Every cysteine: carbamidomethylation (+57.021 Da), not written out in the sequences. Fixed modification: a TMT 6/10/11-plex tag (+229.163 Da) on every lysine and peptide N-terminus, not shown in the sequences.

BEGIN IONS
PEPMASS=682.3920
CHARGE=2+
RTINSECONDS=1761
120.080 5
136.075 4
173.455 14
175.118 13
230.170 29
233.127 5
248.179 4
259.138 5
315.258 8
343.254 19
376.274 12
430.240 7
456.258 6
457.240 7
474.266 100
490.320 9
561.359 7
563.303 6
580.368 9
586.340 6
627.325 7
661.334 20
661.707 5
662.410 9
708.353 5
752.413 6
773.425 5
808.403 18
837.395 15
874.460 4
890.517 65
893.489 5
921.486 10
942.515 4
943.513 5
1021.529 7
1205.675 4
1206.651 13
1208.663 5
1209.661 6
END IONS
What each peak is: 175.118 (y1 +R), 474.266 (y4 +PTT), 874.460 (y8), 1021.529 (y9 +F), 343.254 (b1 +L), 490.320 (b2 +F), 561.359 (b3 +A), 662.410 (b4 +T), 890.517 (b6 +LD), 259.138 (y2-NH3), 456.258 (y4-H2O), 457.240 (y4-NH3), 315.258 (a1), 120.080 (imm(F)), 230.170 (whole tag)
Candidate: LFATLDPTTR (confidence 0.99)
Mods: only the fixed ones
Elemental formula: C59[13C]4H103N14[15N]O18
Share of listed intensity explained: 59%
Cleavages seen: 6 of 9
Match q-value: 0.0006
Order not fixed by the main ion series: L5-D6, P7-T9
Likely also present: TNTDFLPYNGDGFK, charge 3, m/z 683.02; its peaks: 376.274 (y1), 580.368 (y3), 661.334 (b4), 752.413 (y5), 808.403 (b5), 921.486 (b6)

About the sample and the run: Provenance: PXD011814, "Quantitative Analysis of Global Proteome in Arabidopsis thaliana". This sample is of Arabidopsis thaliana origin. Recorded for this sample: material: seedling. Enzyme used for proteolysis: trypsin. Setup: Q Exactive, HCD.